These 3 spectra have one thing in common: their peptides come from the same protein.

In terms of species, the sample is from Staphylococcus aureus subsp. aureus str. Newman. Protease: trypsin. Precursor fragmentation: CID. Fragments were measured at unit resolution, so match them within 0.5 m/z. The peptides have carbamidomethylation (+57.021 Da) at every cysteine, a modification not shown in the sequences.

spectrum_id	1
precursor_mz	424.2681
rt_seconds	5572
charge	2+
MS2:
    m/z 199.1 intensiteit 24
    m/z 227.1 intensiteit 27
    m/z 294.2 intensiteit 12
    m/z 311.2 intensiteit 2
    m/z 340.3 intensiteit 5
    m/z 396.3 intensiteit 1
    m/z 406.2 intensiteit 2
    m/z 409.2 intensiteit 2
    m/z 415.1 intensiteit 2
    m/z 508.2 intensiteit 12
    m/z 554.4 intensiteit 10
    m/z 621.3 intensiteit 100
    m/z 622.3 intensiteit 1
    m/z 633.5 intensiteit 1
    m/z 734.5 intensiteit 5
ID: LLLVDFK
Probability correct: 99%
Close rivals: none
Peak identities: {"621.3": "y5", "227.1": "b2", "199.1": "a2", "508.2": "y4", "294.2": "y2", "554.4": "b5", "734.5": "y6", "340.3": "b3", "409.2": "y3", "622.3": "y5 M+1"}

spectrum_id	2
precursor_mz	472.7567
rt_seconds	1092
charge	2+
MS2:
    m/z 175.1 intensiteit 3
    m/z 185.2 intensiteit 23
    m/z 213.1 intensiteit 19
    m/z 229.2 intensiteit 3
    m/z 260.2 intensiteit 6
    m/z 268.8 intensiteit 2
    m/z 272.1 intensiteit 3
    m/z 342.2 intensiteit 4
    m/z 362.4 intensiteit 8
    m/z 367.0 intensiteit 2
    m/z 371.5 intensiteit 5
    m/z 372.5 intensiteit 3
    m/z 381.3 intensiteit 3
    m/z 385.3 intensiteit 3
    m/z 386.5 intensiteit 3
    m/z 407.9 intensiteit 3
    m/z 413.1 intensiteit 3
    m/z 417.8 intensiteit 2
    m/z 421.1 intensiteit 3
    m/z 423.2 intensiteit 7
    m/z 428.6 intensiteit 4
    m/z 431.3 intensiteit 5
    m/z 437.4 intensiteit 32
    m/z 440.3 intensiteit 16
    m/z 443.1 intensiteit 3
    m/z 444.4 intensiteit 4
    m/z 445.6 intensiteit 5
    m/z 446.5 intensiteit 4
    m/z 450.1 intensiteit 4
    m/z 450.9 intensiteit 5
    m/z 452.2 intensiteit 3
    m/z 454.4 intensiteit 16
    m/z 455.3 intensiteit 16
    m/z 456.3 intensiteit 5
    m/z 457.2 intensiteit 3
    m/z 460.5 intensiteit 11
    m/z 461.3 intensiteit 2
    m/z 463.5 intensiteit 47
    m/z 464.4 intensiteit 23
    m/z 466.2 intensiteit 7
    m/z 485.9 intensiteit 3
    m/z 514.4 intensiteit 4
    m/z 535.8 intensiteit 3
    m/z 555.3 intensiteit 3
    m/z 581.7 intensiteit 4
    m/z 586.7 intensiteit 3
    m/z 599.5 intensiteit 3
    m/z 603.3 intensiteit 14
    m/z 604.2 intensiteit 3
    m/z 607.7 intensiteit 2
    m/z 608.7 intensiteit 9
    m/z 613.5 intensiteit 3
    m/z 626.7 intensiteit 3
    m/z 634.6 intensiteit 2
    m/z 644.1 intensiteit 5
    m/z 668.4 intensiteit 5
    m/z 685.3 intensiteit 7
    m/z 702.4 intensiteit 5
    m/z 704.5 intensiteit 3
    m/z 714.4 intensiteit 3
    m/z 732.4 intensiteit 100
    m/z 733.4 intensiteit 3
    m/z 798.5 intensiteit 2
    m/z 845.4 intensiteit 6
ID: VIENNDLK
Probability correct: 99%
Close rivals: none
Peak identities: {"732.4": "y6", "463.5": "parent-18^2", "185.2": "a2", "213.1": "b2", "603.3": "y5", "685.3": "b6", "260.2": "y2", "845.4": "y7", "668.4": "b6-17", "456.3": "b4", "342.2": "b3", "733.4": "y6 M+1", "714.4": "y6-18", "604.2": "y5 M+1", "798.5": "b7"}

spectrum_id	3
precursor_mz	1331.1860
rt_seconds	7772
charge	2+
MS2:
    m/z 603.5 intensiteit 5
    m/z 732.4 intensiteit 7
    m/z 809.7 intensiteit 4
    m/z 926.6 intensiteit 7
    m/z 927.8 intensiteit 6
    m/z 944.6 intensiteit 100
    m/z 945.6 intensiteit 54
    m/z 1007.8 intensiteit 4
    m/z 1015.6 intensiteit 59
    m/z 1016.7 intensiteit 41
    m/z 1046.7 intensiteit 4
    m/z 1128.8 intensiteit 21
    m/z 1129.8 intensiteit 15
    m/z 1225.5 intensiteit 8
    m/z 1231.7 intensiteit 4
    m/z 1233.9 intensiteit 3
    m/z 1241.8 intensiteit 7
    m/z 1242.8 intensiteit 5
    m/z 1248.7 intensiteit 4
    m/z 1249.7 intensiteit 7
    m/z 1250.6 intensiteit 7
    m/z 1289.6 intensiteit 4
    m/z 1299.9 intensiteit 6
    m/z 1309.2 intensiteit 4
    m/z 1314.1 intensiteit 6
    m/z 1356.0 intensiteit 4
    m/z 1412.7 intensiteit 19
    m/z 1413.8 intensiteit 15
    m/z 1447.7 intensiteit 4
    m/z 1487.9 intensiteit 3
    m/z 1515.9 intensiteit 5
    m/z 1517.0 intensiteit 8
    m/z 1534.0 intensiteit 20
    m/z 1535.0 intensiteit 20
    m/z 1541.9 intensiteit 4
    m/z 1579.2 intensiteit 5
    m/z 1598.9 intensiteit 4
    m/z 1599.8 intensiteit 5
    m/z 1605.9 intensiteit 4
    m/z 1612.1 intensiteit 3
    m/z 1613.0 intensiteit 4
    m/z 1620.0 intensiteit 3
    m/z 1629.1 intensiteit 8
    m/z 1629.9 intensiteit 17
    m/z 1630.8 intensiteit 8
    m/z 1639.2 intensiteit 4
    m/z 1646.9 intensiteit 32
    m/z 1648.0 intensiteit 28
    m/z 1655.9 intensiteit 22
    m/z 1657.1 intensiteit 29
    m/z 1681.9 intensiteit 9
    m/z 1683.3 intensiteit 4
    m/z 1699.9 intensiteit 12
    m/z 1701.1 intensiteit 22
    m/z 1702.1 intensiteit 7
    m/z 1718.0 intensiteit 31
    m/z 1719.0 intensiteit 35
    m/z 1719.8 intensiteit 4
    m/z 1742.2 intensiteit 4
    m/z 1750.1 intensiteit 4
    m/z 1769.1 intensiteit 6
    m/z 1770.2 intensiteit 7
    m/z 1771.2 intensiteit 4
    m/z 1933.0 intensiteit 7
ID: IVTSELSYLGGEGNLLAPDETVLDR
Probability correct: 99%
Close rivals: none
Peak identities: {"944.6": "y8", "1015.6": "y9", "945.6": "y8 M+1", "1016.7": "y9 M+1", "1719.0": "b17 M+1", "1646.9": "b16", "1718.0": "b17", "1648.0": "b16 M+1", "1701.1": "b17-17", "1655.9": "y16", "1128.8": "y10", "1535.0": "b15 M+1", "1534.0": "b15", "1412.7": "y13", "1629.9": "b16-17", "1413.8": "y13 M+1", "1129.8": "y10 M+1", "1699.9": "b17-18", "1630.8": "b16-17 M+1", "1517.0": "b15-17", "1629.1": "b16-18", "1225.5": "y23^2", "1241.8": "y11", "1249.7": "b12", "926.6": "y8-18", "1250.6": "b12 M+1", "732.4": "y6", "1770.2": "y17 M+1", "1702.1": "b17-17 M+1", "1769.1": "y17", "1242.8": "y11 M+1", "1515.9": "b15-18", "1599.8": "y15 M+1", "603.5": "y5", "1598.9": "y15", "1356.0": "y12", "1541.9": "y14", "1231.7": "b12-18"}

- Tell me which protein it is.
  Glutamate synthase, large subunit (gltB, A0A0H3KEH4).

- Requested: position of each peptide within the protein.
  LLLVDFK (401-407), VIENNDLK (411-418), IVTSELSYLGGEGNLLAPDETVLDR (526-550).

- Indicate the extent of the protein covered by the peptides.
  Sequence coverage: 40/1499 residues, 3%.